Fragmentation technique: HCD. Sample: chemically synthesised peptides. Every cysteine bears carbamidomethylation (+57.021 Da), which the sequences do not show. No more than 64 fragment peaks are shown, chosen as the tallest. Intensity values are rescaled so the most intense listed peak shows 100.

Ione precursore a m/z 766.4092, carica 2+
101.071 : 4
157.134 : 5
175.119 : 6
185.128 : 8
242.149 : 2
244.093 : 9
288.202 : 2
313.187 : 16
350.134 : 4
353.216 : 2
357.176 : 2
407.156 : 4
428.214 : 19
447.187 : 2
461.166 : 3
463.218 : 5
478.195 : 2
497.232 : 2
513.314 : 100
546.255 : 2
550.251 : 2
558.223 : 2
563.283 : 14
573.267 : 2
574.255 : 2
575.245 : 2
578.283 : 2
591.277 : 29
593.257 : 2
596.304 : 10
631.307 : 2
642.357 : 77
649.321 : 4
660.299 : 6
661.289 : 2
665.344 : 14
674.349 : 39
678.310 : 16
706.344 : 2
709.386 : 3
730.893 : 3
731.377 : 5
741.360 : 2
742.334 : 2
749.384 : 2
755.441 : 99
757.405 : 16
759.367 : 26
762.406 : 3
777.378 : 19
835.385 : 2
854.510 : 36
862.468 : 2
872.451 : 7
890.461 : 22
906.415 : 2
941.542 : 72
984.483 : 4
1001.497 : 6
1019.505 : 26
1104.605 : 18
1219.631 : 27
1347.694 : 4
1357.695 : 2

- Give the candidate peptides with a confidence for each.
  {"ALQDYSVIEPQIR": 0.99}

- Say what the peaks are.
  175.119 y1, 288.202 y2, 513.314 y4, 642.357 y5, 755.441 y6, 854.510 y7, 941.542 y8, 1104.605 y9, 1219.631 y10, 1347.694 y11, 674.349 y11 2+, 730.893 y12 2+, 185.128 b2, 313.187 b3, 428.214 b4, 591.277 b5, 678.310 b6, 777.378 b7, 890.461 b8, 1019.505 b9, 1357.695 b12, 665.344 y11-H2O 2+, 573.267 b5-H2O, 574.255 b5-NH3, 660.299 b6-H2O, 661.289 b6-NH3, 759.367 b7-H2O, 872.451 b8-H2O, 1001.497 b9-H2O, 157.134 a2, 563.283 a5, 749.384 a7, 862.468 a8, 757.405 precursor-H2O 2+, 242.149 LQ internal, 244.093 QD internal, 357.176 LQD internal, 407.156 QDY internal, 101.071 Q immonium

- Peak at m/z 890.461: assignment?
  m/z 890.461: b8, the first 8 residues (ALQDYSVI), charge 1+.

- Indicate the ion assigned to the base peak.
  m/z 513.314 is identified as y4, representing the last 4 residues (PQIR), charge 1+.